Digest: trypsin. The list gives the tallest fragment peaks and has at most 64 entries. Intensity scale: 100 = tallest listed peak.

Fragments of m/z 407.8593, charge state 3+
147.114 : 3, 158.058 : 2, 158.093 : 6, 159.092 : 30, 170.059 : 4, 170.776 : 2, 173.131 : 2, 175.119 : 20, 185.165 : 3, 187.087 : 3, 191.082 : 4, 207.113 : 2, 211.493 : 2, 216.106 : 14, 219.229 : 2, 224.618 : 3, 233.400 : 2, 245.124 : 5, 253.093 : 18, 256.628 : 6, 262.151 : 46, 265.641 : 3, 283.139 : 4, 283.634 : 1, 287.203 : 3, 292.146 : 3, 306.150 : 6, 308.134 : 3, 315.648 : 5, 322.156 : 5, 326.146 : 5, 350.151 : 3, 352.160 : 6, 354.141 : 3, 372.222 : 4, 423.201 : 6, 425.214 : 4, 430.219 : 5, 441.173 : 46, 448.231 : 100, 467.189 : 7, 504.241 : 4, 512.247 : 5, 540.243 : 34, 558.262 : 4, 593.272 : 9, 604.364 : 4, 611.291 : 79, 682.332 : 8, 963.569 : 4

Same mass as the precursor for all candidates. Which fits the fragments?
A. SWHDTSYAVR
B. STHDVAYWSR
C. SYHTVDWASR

B (STHDVAYWSR). b and y ion matches: 1 for A, 10 for B and 3 for C.

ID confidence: 99%
Peak labels: 175.119 is y1+, 262.151 is y2+, 448.231 is y3+, 224.618 is y3++, 611.291 is y4+, 306.150 is y4++, 682.332 is y5+, 326.146 is b3+, 441.173 is b4+, 540.243 is b5+, 158.093 is y1-NH3+, 245.124 is y2-NH3+, 430.219 is y3-H2O+, 216.106 is y3-NH3++, 308.134 is b3-H2O+, 593.272 is b6-H2O+, 512.247 is a5+, 253.093 is int HD, 322.156 is int YW-CO, 350.151 is int YW, 352.160 is int HDV, 354.141 is int THD, 423.201 is int HDVA, 159.092 is imm(W)